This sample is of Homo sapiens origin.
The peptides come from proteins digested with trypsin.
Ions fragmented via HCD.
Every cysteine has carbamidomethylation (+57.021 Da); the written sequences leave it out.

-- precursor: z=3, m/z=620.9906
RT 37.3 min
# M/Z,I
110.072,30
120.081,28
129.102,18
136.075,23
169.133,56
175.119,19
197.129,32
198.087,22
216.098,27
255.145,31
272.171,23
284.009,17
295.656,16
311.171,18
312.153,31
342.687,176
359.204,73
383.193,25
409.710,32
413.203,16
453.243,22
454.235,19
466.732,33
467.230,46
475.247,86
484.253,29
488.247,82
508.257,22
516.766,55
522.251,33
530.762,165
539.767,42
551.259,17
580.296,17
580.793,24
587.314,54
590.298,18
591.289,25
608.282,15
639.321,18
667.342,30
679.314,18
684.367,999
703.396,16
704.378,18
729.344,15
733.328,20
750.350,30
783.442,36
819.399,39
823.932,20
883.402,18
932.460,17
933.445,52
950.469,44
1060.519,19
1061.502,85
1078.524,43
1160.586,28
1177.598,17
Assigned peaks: {"y1 +R": 175.119, "y2 +P": 272.171, "y3 +S": 359.204, "y4 +E": 488.247, "y5 +V": 587.314, "y6 +P": 684.367, "y6^2": 342.687, "y7 +V": 783.442, "b2 +QS": 216.098, "b9": 950.469, "b10 +Q": 1078.524, "b10^2": 539.767, "b11 +V": 1177.598, "y2-NH3": 255.145, "y6-NH3": 667.342, "b2-H2O": 198.087, "b3-H2O": 311.171, "b3-NH3": 312.153, "b4-NH3": 383.193, "b5-H2O": 453.243, "b6-H2O": 590.298, "b6-NH3": 591.289, "b6-H2O^2": 295.656, "b7-NH3": 704.378, "b8-NH3": 819.399, "b8-H2O^2": 409.710, "b9-H2O": 932.460, "b9-NH3": 933.445, "b9-H2O^2": 466.732, "b9-NH3^2": 467.230, "b10-H2O": 1060.519, "b10-NH3": 1061.502, "b10-H2O^2": 530.762, "b11-H2O^2": 580.296, "b11-NH3^2": 580.793, "int VP-CO": 169.133, "int VP": 197.129, "int PVES": 413.203, "immonium H": 110.072}
Putative peptide: QSIAAHLDNQVPVESPR
Probability: 99%
Mods: none; Chemical formula: C79H129N25O27; Protein match: Small ribosomal subunit protein mS29 (DAP3, P51398); Species: Homo sapiens